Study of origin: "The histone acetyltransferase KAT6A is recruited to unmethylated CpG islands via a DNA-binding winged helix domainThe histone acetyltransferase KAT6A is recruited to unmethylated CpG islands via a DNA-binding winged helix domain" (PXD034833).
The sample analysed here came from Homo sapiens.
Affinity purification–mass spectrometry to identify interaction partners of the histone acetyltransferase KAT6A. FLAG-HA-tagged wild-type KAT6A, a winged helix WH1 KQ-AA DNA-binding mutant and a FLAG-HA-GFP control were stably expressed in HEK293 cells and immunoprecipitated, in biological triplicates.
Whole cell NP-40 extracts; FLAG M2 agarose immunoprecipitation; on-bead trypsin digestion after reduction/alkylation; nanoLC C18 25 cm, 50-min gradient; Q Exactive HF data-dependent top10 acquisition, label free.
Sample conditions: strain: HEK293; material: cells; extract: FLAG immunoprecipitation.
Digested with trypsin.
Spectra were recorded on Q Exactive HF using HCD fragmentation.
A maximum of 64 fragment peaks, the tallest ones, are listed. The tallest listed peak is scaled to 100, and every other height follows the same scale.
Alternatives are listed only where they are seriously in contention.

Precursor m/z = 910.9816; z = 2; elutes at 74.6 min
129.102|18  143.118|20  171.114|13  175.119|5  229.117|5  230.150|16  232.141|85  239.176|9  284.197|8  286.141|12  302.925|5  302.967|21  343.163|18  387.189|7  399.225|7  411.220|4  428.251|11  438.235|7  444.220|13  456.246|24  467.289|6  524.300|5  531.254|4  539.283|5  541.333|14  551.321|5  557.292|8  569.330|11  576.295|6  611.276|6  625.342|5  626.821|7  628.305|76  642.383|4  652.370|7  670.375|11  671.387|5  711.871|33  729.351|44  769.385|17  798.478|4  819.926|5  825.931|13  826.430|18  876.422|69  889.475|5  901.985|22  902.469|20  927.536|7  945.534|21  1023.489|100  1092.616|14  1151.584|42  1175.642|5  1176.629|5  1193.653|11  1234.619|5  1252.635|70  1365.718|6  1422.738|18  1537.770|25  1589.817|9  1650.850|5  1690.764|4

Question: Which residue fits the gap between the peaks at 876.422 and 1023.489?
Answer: The spacing comes out at 147.067. That corresponds to phenylalanine (F), residue mass 147.068.

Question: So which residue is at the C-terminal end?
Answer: Arginine, written R.

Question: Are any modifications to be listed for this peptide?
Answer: No modifications to list.

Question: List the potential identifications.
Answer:
1. GLIDGLTKFFTPSPDGR, 99%

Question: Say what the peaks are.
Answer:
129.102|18[none]  143.118|20[a2]  171.114|13[b2]  175.119|5[y1]  229.117|5[internal-ID]  230.150|16[internal-TK]  232.141|85[y2]  239.176|9[none]  284.197|8[b3]  286.141|12[internal-IDG]  302.925|5[none]  302.967|21[none]  343.163|18[none]  387.189|7[internal-DGLT]  399.225|7[b4]  411.220|4[none]  428.251|11[a5]  438.235|7[b5-H2O]  444.220|13[y4]  456.246|24[b5]  467.289|6[none]  524.300|5[none]  531.254|4[y5]  539.283|5[none]  541.333|14[a6]  551.321|5[b6-H2O]  557.292|8[none]  569.330|11[b6]  576.295|6[y10^2]  611.276|6[y6-NH3]  625.342|5[none]  626.821|7[y11^2]  628.305|76[y6]  642.383|4[a7]  652.370|7[b7-H2O]  670.375|11[b7]  671.387|5[none]  711.871|33[y13^2]  729.351|44[y7]  769.385|17[y14^2]  798.478|4[b8]  819.926|5[none]  825.931|13[y15^2]  826.430|18[y15^2 isotope]  876.422|69[y8]  889.475|5[none]  901.985|22[prec-H2O^2]  902.469|20[prec-NH3^2]  927.536|7[b9-H2O]  945.534|21[b9]  1023.489|100[y9]  1092.616|14[b10]  1151.584|42[y10]  1175.642|5[b11-H2O]  1176.629|5[b11-NH3]  1193.653|11[b11]  1234.619|5[y11-H2O]  1252.635|70[y11]  1365.718|6[y12]  1422.738|18[y13]  1537.770|25[y14]  1589.817|9[b15]  1650.850|5[y15]  1690.764|4[none]